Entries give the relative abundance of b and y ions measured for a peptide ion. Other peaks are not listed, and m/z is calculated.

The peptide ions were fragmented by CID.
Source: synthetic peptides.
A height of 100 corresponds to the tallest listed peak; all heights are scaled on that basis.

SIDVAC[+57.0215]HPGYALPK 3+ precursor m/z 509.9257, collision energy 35
664.327[100] <y12 2+>;557.279[12] <y10 2+>;201.123[7] <b2>;606.813[4] <y11 2+>;521.761[4] <y9 2+>;316.150[3] <b3>
415.219[2] <b4>;486.256[1] <b5>;441.745[1] <y8 2+>;373.216[1] <y7 2+>;745.424[1] <y7>;720.869[1] <y13 2+>
646.286[1] <b6>;783.345[1] <b7>;469.213[1] <b9 2+>;244.166[1] <y2>;428.287[1] <y4>;392.176[1] <b7 2+>
691.332[1] <b13 2+>;440.703[1] <b8 2+>;882.483[1] <y8>;296.179[1] <y5 2+>;586.264[1] <b11 2+>;550.745[1] <b10 2+>
357.250[1] <y3>;147.113[1] <y1>;1042.514[1] <y9>;1113.551[1] <y10>;937.420[1] <b9>

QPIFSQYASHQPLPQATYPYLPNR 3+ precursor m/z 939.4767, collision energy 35
1319.674[100] <y11>;759.415[91] <y6>;660.341[62] <y11 2+>;922.478[35] <y7>;1529.811[29] <y13>;1023.526[23] <y8>
765.409[23] <y13 2+>;386.215[21] <y3>;1094.563[21] <y9>;749.378[16] <b13 2+>;580.280[15] <b10 2+>;1321.656[15] <b23 2+>
1029.508[14] <b18 2+>;1166.079[14] <y20 2+>;897.968[12] <y15 2+>;380.211[8] <y6 2+>;1497.749[8] <b13>;1287.612[6] <b11>
662.362[6] <y5>;1122.563[6] <y19 2+>;861.934[5] <b15 2+>;499.299[5] <y4>;864.425[4] <b7>;1159.553[4] <b10>
1159.566[4] <b20 2+>;1222.621[4] <y10>;644.309[3] <b11 2+>;1432.758[3] <y12>;692.836[2] <b12 2+>;461.743[2] <y7 2+>
1022.494[2] <b9>;339.203[2] <b3>;701.362[2] <b6>;573.303[1] <b5>;716.883[1] <y12 2+>;611.814[1] <y10 2+>
1384.664[1] <b12>;486.271[1] <b4>;1657.870[1] <y14>;512.267[1] <y8 2+>;547.785[1] <y9 2+>;1078.034[1] <b19 2+>
331.685[1] <y5 2+>;1264.634[1] <b22 2+>;289.162[1] <y2>

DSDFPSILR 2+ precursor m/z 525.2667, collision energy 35
585.372[100] <y5>;465.162[43] <b4>;318.093[16] <b3>;732.440[15] <y6>;847.467[14] <y7>;288.203[5] <y2>
488.319[4] <y4>;203.066[4] <b2>;175.119[3] <y1>;366.724[3] <y6 2+>;875.415[3] <b8>;762.330[2] <b7>
562.214[2] <b5>;424.237[2] <y7 2+>;293.190[1] <y5 2+>;401.287[1] <y3>;467.753[1] <y8 2+>;649.246[1] <b6>
934.499[1] <y8>

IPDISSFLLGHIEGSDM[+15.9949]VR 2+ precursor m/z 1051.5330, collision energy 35
1116.510[100] <y10>;888.951[52] <y16 2+>;946.465[31] <y17 2+>;986.556[30] <b9>;1229.594[30] <y11>;1293.720[30] <b12>
1180.636[29] <b11>;809.346[28] <y7>;922.430[28] <y8>;873.472[25] <b8>;1422.763[25] <b13>;1342.678[25] <y12>
680.303[22] <y6>;1576.779[18] <y14>;994.991[18] <y18 2+>;745.377[17] <y13 2+>;1059.489[17] <y9>;832.409[16] <y15 2+>
914.943[14] <b17 2+>;421.223[13] <y3>;1681.843[13] <b16>;760.388[12] <b7>;964.477[10] <b18 2+>;1489.747[8] <y13>
1927.947[8] <b18>;1663.811[8] <y15>;1043.577[7] <b10>;326.171[6] <b3>;526.287[6] <b5>;740.396[6] <b14 2+>
623.282[5] <y5>;530.248[5] <y9 2+>;1479.784[4] <b14>;671.843[4] <y12 2+>;841.425[3] <b16 2+>;613.319[3] <b6>
615.301[3] <y11 2+>;647.364[3] <b12 2+>;439.255[3] <b4>;783.912[3] <b15 2+>;536.250[2] <y4>;1566.816[2] <b15>
590.822[1] <b11 2+>;1776.895[1] <y16>;1891.922[1] <y17>

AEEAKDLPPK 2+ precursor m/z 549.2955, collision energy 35
454.302[100] <y4>;644.289[85] <b6>;341.218[50] <y3>;757.373[34] <b7>;768.461[20] <y7>;449.256[18] <y8 2+>
244.166[17] <y2>;897.504[17] <y8>;201.087[12] <b2>;697.424[11] <y6>;854.425[10] <b8>;569.329[10] <y5>
513.777[8] <y9 2+>;401.167[7] <b4>;529.262[7] <b5>;330.130[6] <b3>;427.716[4] <b8 2+>;384.734[2] <y7 2+>
476.243[1] <b9 2+>;951.478[1] <b9>;379.190[1] <b7 2+>;349.216[1] <y6 2+>;1026.547[1] <y9>;265.134[1] <b5 2+>

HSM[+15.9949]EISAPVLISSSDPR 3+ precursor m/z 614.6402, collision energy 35
597.813[100] <b11 2+>;272.172[56] <y2>;541.271[48] <b10 2+>;648.295[47] <y6>;641.329[46] <b12 2+>;561.263[37] <y5>
785.875[30] <b15 2+>;474.231[26] <y4>;761.379[21] <y7>;387.199[20] <y3>;772.329[18] <b7>;728.361[17] <b14 2+>
484.729[12] <b9 2+>;1081.535[12] <b10>;968.451[11] <b9>;684.845[8] <b13 2+>;535.796[7] <y10 2+>;435.195[4] <b8 2+>
501.176[4] <b4>;571.314[4] <y11 2+>;381.193[4] <y7 2+>;1194.619[4] <b11>;437.735[3] <y8 2+>;874.463[3] <y8>
701.292[3] <b6>;386.668[2] <b7 2+>;834.401[2] <b16 2+>;809.411[2] <y15 2+>;487.269[2] <y9 2+>;175.119[1] <y1>
671.372[1] <y13 2+>;869.382[1] <b8>;1070.584[1] <y10>;372.134[1] <b3>;973.531[1] <y9>;351.150[1] <b6 2+>
225.098[1] <b2>;735.894[1] <y14 2+>;281.135[1] <y5 2+>;194.103[1] <y3 2+>;1228.653[1] <y12>;251.092[1] <b4 2+>
1455.715[1] <b14>;1281.651[1] <b12>

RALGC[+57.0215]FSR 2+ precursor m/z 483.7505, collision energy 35
810.393[100] <y7>;792.382[68] <b7>;705.350[57] <b6>;739.356[53] <y6>;558.282[40] <b5>;175.119[29] <y1>
626.271[25] <y5>;398.251[12] <b4>;341.230[11] <b3>;396.695[9] <b7 2+>;228.146[9] <b2>;409.219[8] <y3>
262.151[6] <y2>;313.639[6] <y5 2+>;569.250[5] <y4>;279.644[5] <b5 2+>;199.629[4] <b4 2+>;353.179[2] <b6 2+>
285.129[2] <y4 2+>;370.181[1] <y6 2+>

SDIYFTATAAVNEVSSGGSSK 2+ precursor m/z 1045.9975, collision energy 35
951.438[100] <y10>;1121.543[99] <y12>;1002.481[45] <y20 2+>;609.284[41] <y7>;1192.580[40] <y13>;1293.628[40] <y14>
1465.713[35] <y16>;1140.557[32] <b11>;970.452[25] <b9>;1364.665[24] <y15>;1482.711[24] <b14>;899.415[23] <b8>
837.395[20] <y9>;522.252[19] <y6>;708.352[18] <y8>;1383.643[16] <b13>;798.367[14] <b7>;435.220[12] <y5>
1254.600[12] <b12>;727.330[11] <b6>;626.282[11] <b5>;806.894[10] <y17 2+>;1569.743[9] <b15>;1612.781[9] <y17>
888.426[8] <y18 2+>;561.275[6] <y12 2+>;479.214[6] <b4>;316.150[4] <b3>;1050.506[3] <y11>;733.360[3] <y16 2+>
378.198[3] <y4>;1944.882[3] <b20>;1656.775[2] <b16>;1775.845[2] <y18>;647.318[2] <y14 2+>;1770.818[2] <b18>
321.177[2] <y3>;1713.797[2] <b17>;476.223[1] <y10 2+>;1888.929[1] <y19>

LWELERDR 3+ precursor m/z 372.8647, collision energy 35
409.212[100] <y6 2+>;502.251[90] <y7 2+>;300.171[16] <b2>;344.690[7] <y5 2+>;175.119[2] <y1>;223.627[1] <y3 2+>
288.148[1] <y4 2+>;471.738[1] <b7 2+>;429.213[1] <b3>;290.146[1] <y2>;446.247[1] <y3>;414.224[1] <b6 2+>
542.297[1] <b4>;671.340[1] <b5>;575.290[1] <y4>;688.374[1] <y5>;817.416[1] <y6>;145.577[1] <y2 2+>
827.441[1] <b6>